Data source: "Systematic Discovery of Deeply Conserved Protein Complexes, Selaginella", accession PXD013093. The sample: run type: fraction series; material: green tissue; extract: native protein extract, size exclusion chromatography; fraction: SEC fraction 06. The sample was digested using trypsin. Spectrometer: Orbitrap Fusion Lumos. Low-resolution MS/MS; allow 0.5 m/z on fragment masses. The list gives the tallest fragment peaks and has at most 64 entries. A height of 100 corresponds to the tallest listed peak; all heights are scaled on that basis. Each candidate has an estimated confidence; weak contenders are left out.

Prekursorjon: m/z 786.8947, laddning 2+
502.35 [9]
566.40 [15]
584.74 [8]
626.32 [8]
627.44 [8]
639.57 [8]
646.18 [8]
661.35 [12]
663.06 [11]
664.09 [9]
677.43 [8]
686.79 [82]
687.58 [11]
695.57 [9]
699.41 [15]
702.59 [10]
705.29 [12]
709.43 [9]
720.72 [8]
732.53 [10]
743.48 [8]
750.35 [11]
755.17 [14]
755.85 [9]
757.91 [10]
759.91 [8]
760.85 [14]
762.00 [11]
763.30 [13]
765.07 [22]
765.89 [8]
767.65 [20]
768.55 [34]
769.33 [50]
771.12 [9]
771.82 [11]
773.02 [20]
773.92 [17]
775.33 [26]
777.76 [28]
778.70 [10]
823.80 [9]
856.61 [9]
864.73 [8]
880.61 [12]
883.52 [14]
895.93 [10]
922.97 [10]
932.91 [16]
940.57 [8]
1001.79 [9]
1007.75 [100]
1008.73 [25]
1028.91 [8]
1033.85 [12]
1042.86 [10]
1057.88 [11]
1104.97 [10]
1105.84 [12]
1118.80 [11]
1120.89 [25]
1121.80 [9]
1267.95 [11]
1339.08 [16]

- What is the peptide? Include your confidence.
  SM[Oxidation]AFLPMDLASVFK
P(correct): 98%
Other possibilities: none found

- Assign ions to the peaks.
  566.40 is b5, 1007.75 is y9, 1008.73 is y9+i, 1120.89 is y10, 1121.80 is y10+i, 1267.95 is y11, 1339.08 is y12